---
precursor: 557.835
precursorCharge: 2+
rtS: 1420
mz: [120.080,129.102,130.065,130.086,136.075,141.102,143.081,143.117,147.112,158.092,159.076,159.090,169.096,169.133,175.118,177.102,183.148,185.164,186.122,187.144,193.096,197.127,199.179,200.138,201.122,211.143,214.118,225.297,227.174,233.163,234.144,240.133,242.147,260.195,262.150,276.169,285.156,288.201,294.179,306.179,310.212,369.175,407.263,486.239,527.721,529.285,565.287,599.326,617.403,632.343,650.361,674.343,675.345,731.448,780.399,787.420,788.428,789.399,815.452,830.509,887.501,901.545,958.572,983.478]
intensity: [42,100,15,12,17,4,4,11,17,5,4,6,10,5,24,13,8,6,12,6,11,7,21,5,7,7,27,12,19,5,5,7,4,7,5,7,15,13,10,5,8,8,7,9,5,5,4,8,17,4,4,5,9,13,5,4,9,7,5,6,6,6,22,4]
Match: [Carbamidomethyl]-VGAVNPILFK (prob. 0.85)
Chemical formula: C53H87N13O13 | Calculated mass: 1113.6546 Da | Matched intensity: 52% | Backbone bonds with an ion: 8 of 9 | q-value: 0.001
Labelled peaks: 120.08 (imm(F)), 129.10 (a1), 130.09 (y1-NH3), 147.11 (y1), 183.15 (int(PI-CO)), 186.12 (a2), 199.18 (int(IL-CO)), 211.14 (int(PI)), 214.12 (b2), 227.17 (int(IL)), 276.17 (y2-H2O), 285.16 (b3), 294.18 (y2), 407.26 (y3), 617.40 (y5), 731.45 (y6), 830.51 (y7), 901.55 (y8), 958.57 (y9)

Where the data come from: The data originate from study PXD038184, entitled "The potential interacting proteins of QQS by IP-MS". organism=Arabidopsis thaliana. The sample: material: anthers; time: flower stage 12-15; extract: immunoprecipitate. Proteins were subjected to digestion with trypsin. Run on LTQ, fragmented with HCD.